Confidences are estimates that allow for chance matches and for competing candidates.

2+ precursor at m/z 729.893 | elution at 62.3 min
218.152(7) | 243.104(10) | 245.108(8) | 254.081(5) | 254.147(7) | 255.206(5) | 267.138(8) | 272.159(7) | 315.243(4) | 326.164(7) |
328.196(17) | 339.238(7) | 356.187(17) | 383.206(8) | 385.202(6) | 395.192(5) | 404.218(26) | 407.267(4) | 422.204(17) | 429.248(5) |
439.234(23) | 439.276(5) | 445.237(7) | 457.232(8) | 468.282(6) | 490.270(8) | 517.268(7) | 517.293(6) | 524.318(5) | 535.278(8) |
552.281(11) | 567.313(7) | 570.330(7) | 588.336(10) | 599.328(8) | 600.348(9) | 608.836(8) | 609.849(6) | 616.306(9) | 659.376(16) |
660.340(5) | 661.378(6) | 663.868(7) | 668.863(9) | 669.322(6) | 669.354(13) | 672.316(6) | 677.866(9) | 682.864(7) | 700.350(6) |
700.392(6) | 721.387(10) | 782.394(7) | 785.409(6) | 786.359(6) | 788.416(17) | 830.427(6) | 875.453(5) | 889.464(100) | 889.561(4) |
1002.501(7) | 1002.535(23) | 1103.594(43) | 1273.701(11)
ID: NAGLTITEAALEGAK (99%)
Modifications: none
Share of listed intensity explained: 58%
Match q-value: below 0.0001
Neutral mass: 1457.771 Da
Peak identities:
889.464,y9
1103.594,y11
404.218,y4
1002.535,y10
439.234,b5-H2O
328.196,a4
788.416,y8
356.187,b4
659.376,y7
1273.701,y13
243.104,b3
588.336,y6
721.387,parent-NH3++
608.836,y12++
457.232,b5
782.394,b8-H2O
218.152,y2
445.237,y9++
663.868,y14-H2O++
272.159,GLT internal
570.330,b6
517.293,y5
429.248,a5

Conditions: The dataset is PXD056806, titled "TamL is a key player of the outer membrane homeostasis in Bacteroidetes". Species sampled: Flavobacterium johnsoniae. Sample details: medium: CYE medium. The digesting enzyme was trypsin. The instrument used was timsTOF Pro.